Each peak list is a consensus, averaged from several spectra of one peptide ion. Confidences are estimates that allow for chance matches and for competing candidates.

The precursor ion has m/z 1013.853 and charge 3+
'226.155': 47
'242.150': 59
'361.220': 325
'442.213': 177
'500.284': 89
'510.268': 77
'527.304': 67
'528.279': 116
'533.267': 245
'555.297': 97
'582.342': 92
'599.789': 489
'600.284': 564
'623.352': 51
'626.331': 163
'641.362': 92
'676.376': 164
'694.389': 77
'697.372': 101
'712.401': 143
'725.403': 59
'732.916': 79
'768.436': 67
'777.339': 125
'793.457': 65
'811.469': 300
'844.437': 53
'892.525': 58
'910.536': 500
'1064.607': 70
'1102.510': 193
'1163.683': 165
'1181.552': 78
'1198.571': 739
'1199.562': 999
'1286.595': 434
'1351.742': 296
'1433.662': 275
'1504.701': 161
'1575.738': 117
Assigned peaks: 361.22: y3+ +SVR, 533.27: y5+ +GN(deam), 777.34: y7+ +ED, 1102.51: y10+ +PLD, 1199.56: y11+ +P, 600.28: y11++, 1286.60: y12+ +S, 1433.66: y13+ +F, 1504.70: y14+ +A, 1575.74: y15+ +A, 528.28: b7+, 641.36: b8+ +L, 712.40: b9+ +A, 811.47: b10+ +V, 910.54: b11+ +V, 1064.61: b13+ +PG, 1163.68: b14+ +V, 1351.74: b16+ +MG, 1181.55: y11-H2O+, 510.27: b7-H2O+, 623.35: b8-H2O+, 694.39: b9-H2O+, 793.46: b10-H2O+, 892.53: b11-H2O+, 500.28: a7+, 242.15: int. GIA, 442.21: int. PGVMG, 555.30: int. PGVMGI
Leading candidate: SGVGGGILAVVPGVMGIAAFSPPLDEDGN(deam)SVR
Probability: 99%
PTMs: deamidation on N29
Monoisotopic mass: 3038.5383 Da
Share of listed intensity explained: 74%
Bonds covered: 17 of 31
Protein's organism: Escherichia coli

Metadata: Sampled organism(s): Escherichia coli. Frag. method: HCD.